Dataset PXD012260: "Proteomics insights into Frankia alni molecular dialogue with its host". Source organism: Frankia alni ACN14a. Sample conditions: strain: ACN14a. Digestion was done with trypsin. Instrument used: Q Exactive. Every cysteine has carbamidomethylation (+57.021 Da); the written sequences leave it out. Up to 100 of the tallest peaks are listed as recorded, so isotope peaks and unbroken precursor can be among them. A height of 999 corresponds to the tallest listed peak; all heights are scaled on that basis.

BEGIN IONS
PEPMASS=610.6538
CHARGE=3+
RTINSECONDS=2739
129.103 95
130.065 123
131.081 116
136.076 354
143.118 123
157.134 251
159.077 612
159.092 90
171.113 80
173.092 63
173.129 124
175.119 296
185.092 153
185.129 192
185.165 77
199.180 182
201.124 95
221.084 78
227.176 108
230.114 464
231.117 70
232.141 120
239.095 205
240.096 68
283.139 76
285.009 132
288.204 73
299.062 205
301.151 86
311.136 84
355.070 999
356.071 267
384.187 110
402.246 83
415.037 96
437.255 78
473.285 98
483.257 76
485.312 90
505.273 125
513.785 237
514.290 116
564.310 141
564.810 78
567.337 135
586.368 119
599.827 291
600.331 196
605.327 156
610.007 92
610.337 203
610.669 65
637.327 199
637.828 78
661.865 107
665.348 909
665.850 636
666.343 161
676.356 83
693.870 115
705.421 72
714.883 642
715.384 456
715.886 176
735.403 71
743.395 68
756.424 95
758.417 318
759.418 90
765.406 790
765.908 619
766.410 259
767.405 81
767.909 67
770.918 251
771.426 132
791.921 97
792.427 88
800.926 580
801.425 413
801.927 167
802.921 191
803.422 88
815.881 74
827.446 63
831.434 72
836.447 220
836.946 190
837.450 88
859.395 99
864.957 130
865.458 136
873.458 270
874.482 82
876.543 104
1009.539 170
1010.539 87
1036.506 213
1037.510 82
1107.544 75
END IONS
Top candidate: TGAATVMATPPRPAWFR (confidence 0.99)
Modifications: none | Share of listed intensity explained: 55% | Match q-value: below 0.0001 | Observed mass: 1828.940 Da
Ions assigned:
m/z 131.081: a2
m/z 159.077: b2
m/z 159.092: immonium W
m/z 173.092: internal-AT
m/z 173.129: internal-TV-CO
m/z 175.119: y1
m/z 201.124: internal-TV
m/z 230.114: b3
m/z 231.117: internal-VM
m/z 283.139: b4-H2O
m/z 301.151: b4
m/z 384.187: b5-H2O
m/z 483.257: b6-H2O
m/z 505.273: y8-NH3 2+
m/z 513.785: y8 2+
m/z 514.290: y8 2+ isotope
m/z 564.310: y9 2+
m/z 564.810: y9 2+ isotope
m/z 599.827: y10 2+
m/z 600.331: y10 2+ isotope
m/z 665.348: y11 2+
m/z 665.850: y11 2+ isotope
m/z 676.356: y5
m/z 714.883: y12 2+
m/z 715.384: y12 2+ isotope
m/z 715.886: y12 2+ 2nd isotope
m/z 765.406: y13 2+
m/z 765.908: y13 2+ isotope
m/z 766.410: y13 2+ 2nd isotope
m/z 791.921: y14-H2O 2+
m/z 792.427: y14-H2O 2+ isotope
m/z 800.926: y14 2+
m/z 801.425: y14 2+ isotope
m/z 801.927: y14 2+ 2nd isotope
m/z 827.446: y15-H2O 2+
m/z 836.447: y15 2+
m/z 836.946: y15 2+ isotope
m/z 837.450: y15 2+ 2nd isotope
m/z 864.957: y16 2+
m/z 865.458: y16 2+ isotope
m/z 1009.539: y8-NH3
m/z 1010.539: y8-NH3 isotope